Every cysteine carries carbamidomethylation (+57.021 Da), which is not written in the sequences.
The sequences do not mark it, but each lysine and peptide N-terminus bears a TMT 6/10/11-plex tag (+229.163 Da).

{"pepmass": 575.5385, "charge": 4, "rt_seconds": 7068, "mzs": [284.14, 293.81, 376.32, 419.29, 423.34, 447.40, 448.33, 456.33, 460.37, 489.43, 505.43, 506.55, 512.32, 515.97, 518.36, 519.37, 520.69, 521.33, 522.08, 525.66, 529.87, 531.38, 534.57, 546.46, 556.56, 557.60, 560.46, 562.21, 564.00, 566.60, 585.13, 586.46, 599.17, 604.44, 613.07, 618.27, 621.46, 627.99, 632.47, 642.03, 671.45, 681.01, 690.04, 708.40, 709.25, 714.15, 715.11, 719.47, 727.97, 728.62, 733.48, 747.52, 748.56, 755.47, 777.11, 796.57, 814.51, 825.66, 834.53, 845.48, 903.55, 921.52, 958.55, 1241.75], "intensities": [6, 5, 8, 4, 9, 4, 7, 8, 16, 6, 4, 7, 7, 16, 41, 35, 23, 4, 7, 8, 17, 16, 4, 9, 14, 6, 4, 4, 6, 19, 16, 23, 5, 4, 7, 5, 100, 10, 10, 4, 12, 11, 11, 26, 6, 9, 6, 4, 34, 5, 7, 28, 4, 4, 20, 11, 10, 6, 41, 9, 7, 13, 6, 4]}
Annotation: 419.29 = y3 | 708.40 = y5 | 845.48 = y6 | 423.34 = y6^2 | 958.55 = y7 | 1241.75 = y9 | 621.46 = y9^2 | 690.04 = y10^2 | 460.37 = y10^3 | 733.48 = y11^2 | 777.11 = y12^2 | 518.36 = y12^3 | 448.33 = b2 | 632.47 = b4 | 747.52 = b5 | 921.52 = b7 | 529.87 = b8^2 | 671.45 = b10^2 | 727.97 = b11^2 | 796.57 = b12^2 | 531.38 = b12^3 | 627.99 = b14^3 | 681.01 = y10-18^2 | 903.55 = b7-18 | 604.44 = a4 | 834.53 = b6 or y13^2 | 709.25 = y5 iso1 | 748.56 = b5 iso1
Candidate: AFAIDSSHPWLHECMIR
Confidence: secure
Other contenders: none in contention
Elemental formula: C100[13C]4H156N27[15N]O27S2
Matched intensity: 60%
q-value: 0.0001
From protein: N-alpha-acetyltransferase 15, NatA auxiliary subunit (NAA15, Q9BXJ9)
Location: 698-714
Protein's organism: Homo sapiens
Residues the ladder does not order: A1-F2, A3-I4, P9-W10, E13-C14, M15-R17

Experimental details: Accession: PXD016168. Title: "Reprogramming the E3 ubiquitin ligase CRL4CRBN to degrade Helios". This one is from Homo sapiens. Sample details: run type: fraction series; strain: Jurkat; material: cells; health: T-cell acute lymphoblastic leukemia cell line; time: 4 hours; tmt channels: vehicle (DMSO) x3, ALV1 1 µM, ALV2 1 µM; fraction: 17. Digestion of the proteins employed trypsin. Instrument: Orbitrap Fusion Lumos, CID. Fragments were measured at unit resolution, so match them within 0.5 m/z.